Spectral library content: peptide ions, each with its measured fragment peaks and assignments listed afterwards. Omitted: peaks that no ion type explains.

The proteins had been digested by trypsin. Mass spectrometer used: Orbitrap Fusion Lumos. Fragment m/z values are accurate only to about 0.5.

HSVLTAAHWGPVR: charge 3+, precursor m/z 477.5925
110.21 (100) <immonium H>;
159.16 (17) <immonium W>;
175.14 (16) <y1>;
197.20 (6) <a2>;
225.21 (17) <b2>;
324.25 (9) <b3>;
371.33 (7) <y3>;
376.43 (19) <y6^2>;
409.46 (14) <b8^2>;
428.31 (40) <y4>;
429.27 (12) <y4 isotope>;
437.34 (5) <b4>;
447.43 (5) <y8^2>;
471.91 (20) <prec-H2O^3>;
498.02 (11) <y9^2>;
530.93 (5) <b10^2>;
554.54 (12) <y10^2>;
591.38 (6) <b6-H2O>;
604.16 (8) <y11^2>;
609.40 (6) <b6>;
614.38 (48) <y5>;
615.39 (22) <y5 isotope>;
647.65 (10) <y12^2>;
662.40 (12) <b7-H2O>;
663.36 (5) <b7-H2O isotope>;
680.39 (17) <b7>;
681.41 (8) <b7 isotope>;
751.41 (10) <y6>;
752.48 (6) <y6 isotope>;
822.46 (7) <y7>;
823.48 (4) <y7 isotope>;
893.45 (5) <y8>;
994.53 (6) <y9>
Est. probability: 99%

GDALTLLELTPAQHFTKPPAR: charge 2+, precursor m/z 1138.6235
175.12 (7) <y1>;
244.10 (13) <b3>;
329.24 (6) <a4>;
343.22 (9) <y3>;
357.16 (8) <b4>;
423.31 (7) <y4-NH3>;
430.23 (6) <a5>;
440.27 (100) <y4>;
441.30 (34) <y4 isotope>;
458.17 (16) <b5>;
543.39 (7) <a6>;
553.28 (22) <b6-H2O>;
568.34 (7) <y5>;
571.32 (18) <b6>;
572.30 (7) <b6 isotope>;
625.52 (10) <y11^2>;
666.45 (9) <b7-H2O>;
669.45 (6) <y6>;
684.46 (8) <b7>;
795.41 (9) <b8-H2O>;
813.45 (12) <b8>;
814.46 (7) <b8 isotope>;
816.59 (7) <y7>;
953.50 (7) <y8>;
1249.60 (27) <y11>;
1350.68 (11) <y12>
Est. probability: 99%